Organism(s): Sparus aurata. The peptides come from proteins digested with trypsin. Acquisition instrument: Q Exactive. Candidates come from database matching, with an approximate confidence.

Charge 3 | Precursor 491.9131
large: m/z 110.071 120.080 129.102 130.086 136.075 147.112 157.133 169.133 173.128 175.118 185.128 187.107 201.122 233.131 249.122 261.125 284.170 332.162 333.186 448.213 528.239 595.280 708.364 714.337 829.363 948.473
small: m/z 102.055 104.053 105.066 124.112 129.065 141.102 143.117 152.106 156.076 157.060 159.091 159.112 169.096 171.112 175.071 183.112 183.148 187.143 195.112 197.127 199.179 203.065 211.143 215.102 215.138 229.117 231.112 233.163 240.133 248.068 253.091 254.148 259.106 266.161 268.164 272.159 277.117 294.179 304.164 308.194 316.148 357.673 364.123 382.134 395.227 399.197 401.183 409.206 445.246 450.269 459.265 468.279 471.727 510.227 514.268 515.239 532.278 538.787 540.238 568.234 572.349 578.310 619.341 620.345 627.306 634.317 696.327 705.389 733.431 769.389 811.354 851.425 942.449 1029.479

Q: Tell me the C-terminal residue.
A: Lysine, written K.

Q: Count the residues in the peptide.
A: A total of 13 residues.

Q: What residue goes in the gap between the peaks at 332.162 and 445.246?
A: The two peaks differ by 113.084; this matches leucine or isoleucine (L/I), residue mass 113.084.

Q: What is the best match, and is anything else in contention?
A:
- M[Oxidation]IALSIDSVEDHK: confident

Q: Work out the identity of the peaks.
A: 102.055 = E immonium, 104.053 = M immonium, 110.071 = H immonium, 129.102 = y1-H2O, 130.086 = y1-NH3, 147.112 = y1, 197.127 = b2-CH4SO, 233.131 = a2, 254.148 = internal-ALS-H2O, 261.125 = b2, 266.161 = y2-H2O, 268.164 = b3-CH4SO, 272.159 = internal-ALS, 284.170 = y2, 304.164 = a3, 316.148 = internal-SID, 332.162 = b3, 357.673 = y6^2, 364.123 = internal-EDH-H2O, 382.134 = internal-EDH, 399.197 = y3, 445.246 = b4, 468.279 = b5-CH4SO, 471.727 = y8^2, 510.227 = y4-H2O, 514.268 = b5-H2O, 515.239 = y9^2, 528.239 = y4, 532.278 = b5, 627.306 = y5, 696.327 = y6-H2O, 714.337 = y6, 811.354 = y7-H2O, 829.363 = y7, 942.449 = y8, 1029.479 = y9

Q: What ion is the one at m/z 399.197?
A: m/z 399.197 is identified as y3, representing the last 3 residues (DHK), charge 1+.

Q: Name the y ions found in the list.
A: y1, y2, y3, y4, y5, y6, y7, y8 and y9.

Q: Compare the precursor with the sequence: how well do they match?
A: The m/z calculates to 491.9133, so the error is -0.4 ppm.